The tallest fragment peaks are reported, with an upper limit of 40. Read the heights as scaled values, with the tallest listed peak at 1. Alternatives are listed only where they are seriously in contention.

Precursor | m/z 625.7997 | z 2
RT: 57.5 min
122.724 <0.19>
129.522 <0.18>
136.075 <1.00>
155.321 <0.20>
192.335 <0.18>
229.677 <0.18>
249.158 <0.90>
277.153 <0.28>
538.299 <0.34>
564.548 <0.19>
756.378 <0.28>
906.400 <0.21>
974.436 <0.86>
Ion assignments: 538.30 y4; 756.38 y6; 974.44 y8; 277.15 b2; 249.16 a2; 136.08 immonium Y
Assignment: YLSMMSPFFK 0.90
Modifications: none
Monoisotopic mass: 1249.5875 Da
Precursor error: -2.2 ppm
Taxon: Caenorhabditis elegans
Order not fixed by the main ion series: Y1-L2, S3-M4, M5-S6, P7-K10

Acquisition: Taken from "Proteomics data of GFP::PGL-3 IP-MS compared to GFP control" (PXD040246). Species of origin: Caenorhabditis elegans. Conditions of this sample: material: embryos; treatment: heat stress (26 °C); extract: GFP-Trap immunoprecipitation. Protein cleavage by trypsin. Tandem mass spectra were obtained on Orbitrap Exploris 480 by means of HCD fragmentation.